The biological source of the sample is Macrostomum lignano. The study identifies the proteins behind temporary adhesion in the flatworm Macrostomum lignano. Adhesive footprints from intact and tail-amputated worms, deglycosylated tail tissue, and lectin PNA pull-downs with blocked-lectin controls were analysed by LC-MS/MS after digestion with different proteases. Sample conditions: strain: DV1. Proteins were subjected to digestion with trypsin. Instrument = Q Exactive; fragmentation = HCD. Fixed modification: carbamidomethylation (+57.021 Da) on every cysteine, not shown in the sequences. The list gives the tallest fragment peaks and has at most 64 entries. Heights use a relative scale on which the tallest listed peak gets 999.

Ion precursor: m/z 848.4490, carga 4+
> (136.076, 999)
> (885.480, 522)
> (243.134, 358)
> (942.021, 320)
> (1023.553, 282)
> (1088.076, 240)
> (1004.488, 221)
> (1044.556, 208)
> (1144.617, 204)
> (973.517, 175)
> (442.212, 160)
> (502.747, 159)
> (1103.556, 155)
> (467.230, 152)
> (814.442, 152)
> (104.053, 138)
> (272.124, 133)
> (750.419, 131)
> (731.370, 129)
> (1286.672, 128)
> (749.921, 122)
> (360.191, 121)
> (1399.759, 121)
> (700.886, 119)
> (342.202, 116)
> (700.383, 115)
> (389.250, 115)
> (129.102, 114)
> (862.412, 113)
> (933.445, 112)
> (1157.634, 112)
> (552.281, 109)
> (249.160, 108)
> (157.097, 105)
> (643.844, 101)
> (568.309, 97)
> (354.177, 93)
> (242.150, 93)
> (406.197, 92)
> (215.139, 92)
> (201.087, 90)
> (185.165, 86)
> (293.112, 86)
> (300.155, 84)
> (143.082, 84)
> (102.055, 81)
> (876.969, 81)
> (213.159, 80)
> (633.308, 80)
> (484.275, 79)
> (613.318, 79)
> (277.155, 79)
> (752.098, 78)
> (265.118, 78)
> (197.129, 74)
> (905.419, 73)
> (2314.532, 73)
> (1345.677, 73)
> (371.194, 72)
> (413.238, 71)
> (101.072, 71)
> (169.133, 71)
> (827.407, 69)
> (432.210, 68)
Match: VGAGSPVYMAAVLEYLAAEVLELAGNAARDNKK, probability 99%
Mods: none | Chemical formula: C150H244N40O47S | Calculated monoisotopic mass: 3389.7653 Da | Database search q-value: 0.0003 | Stretches of unproven order: V1-G2, A3-V7, G25-D30, N31-K33
Peak annotations:
m/z 102.055: E immonium
m/z 104.053: M immonium
m/z 129.102: a(2)
m/z 136.076: Y immonium
m/z 143.082: internal-AA
m/z 157.097: b(2)
m/z 169.133: internal-PV-CO
m/z 185.165: internal-VL-CO
m/z 197.129: internal-PV
m/z 201.087: internal-AE
m/z 213.159: internal-VL
m/z 215.139: internal-LE-CO
m/z 242.150: internal-AAV
m/z 243.134: internal-LE
m/z 249.160: internal-YL-CO
m/z 265.118: internal-EY-CO
m/z 272.124: internal-AAE
m/z 277.155: internal-YL
m/z 293.112: internal-EY
m/z 300.155: internal-AEV
m/z 342.202: internal-VLE
m/z 354.177: b(5)-H2O
m/z 360.191: internal-PVY
m/z 371.194: internal-AAEV
m/z 389.250: y(3)
m/z 406.197: internal-LEY
m/z 413.238: internal-AVLE
m/z 568.309: b(7)
m/z 633.308: internal-PVYMAA
m/z 643.844: y(12)^2
m/z 700.383: y(13)^2
m/z 700.886: y(13)^2 isotope
m/z 731.370: b(8)
m/z 749.921: y(14)^2
m/z 750.419: y(14)^2 isotope
m/z 814.442: y(15)^2
m/z 862.412: b(9)
m/z 876.969: y(17)-NH3^2
m/z 885.480: y(17)^2
m/z 933.445: b(10)
m/z 942.021: y(18)^2
m/z 973.517: y(9)
m/z 1004.488: b(11)
m/z 1023.553: y(19)^2
m/z 1044.556: y(10)
m/z 1088.076: y(20)^2
m/z 1103.556: b(12)
m/z 1144.617: y(21)^2
m/z 1157.634: y(11)
m/z 1286.672: y(12)
m/z 1345.677: b(14)
m/z 1399.759: y(13)